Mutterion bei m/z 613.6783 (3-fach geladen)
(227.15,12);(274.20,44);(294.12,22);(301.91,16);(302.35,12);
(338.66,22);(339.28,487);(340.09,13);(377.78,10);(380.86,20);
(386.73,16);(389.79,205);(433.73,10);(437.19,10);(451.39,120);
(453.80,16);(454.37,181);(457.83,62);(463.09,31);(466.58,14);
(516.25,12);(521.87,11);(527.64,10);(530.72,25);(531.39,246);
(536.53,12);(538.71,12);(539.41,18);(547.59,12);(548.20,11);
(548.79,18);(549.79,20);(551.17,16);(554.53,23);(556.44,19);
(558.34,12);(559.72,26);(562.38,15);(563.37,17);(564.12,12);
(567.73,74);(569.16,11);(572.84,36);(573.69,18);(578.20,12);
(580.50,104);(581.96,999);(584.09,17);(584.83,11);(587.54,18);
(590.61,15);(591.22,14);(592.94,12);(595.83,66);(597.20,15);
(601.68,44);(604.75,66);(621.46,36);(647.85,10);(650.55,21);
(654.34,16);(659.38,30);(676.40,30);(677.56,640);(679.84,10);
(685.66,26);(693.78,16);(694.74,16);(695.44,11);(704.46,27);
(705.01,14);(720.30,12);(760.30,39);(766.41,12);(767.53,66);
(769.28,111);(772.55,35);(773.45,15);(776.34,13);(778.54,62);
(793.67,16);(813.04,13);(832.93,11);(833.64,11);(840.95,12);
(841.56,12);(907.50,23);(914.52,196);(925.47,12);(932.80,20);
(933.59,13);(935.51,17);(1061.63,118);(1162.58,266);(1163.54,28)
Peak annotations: 339.28: y3^2, 389.79: y4^2, 451.39: y1, 454.37: y5-H2O^2, 457.83: b5^2, 531.39: b6^2, 572.84: b7-H2O^2, 580.50: y2, 581.96: b7^2, 621.46: b8-H2O^2, 659.38: y3-H2O, 677.56: y3, 767.53: b4, 778.54: y4, 914.52: b5, 1061.63: b6, 1162.58: b7, 1163.54: b7 iso1
Putative IDs:
- [+304.2071]-SFDLFFTPEK[+304.2071] (0.99)
Modifications: a TMTpro tag on the N-terminus and a TMTpro tag on K10
Formula: C76[13C]14H133N13[15N]4O23
Error: +1.1 ppm
Cleavages seen: 6 of 9
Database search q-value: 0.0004
Species: Mus musculus

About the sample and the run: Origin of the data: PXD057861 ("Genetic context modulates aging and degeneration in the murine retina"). Sample: Mus musculus. Recorded for this sample: material: retina; mixed conditions: nine mouse strains at 4, 12 and 18 months, both sexes, plus pooled carrier channel. Cleavage enzyme: trypsin. Acquired on Orbitrap Eclipse with CID. Expect fragment mass errors of up to 0.5 m/z.